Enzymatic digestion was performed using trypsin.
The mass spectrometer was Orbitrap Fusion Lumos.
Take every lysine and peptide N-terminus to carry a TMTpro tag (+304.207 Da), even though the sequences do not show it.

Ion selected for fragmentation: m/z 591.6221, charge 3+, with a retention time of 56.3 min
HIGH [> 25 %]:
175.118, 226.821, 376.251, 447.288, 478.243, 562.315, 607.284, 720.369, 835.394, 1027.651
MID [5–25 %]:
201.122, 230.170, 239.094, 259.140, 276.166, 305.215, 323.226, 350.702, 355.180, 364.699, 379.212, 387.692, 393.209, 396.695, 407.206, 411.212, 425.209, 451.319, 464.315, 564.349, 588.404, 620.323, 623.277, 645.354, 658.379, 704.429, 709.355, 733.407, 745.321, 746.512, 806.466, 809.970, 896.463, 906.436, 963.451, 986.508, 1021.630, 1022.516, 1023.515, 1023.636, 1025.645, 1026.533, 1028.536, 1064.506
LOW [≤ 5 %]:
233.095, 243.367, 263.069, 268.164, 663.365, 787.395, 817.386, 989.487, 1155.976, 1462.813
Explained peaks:
175.118,y1 +R
276.166,y2 +T
407.206,y3 +M
478.243,y4 +A
607.284,y5 +E
720.369,y6 +I
835.394,y7 +D
906.436,y8 +A
963.451,y9 +G
1064.506,y10 +T
376.251,b1 +A
447.288,b2 +A
562.315,b3 +D
709.355,b4 +M[Oxidation]
259.140,y2-NH3
817.386,y7-H2O
645.354,b4-CH4SO
989.487,b8-CH4SO
233.095,internal MT
263.069,internal DM[Oxidation]
305.215,tag ion
Peptide: AADM[Oxidation]TGADIEAMTR - 99%
Mods: oxidation on M4
Monoisotopic mass: 1771.8405 Da
Mass error: +2.2 ppm
Explained intensity: 50%
Stretches of unproven order: none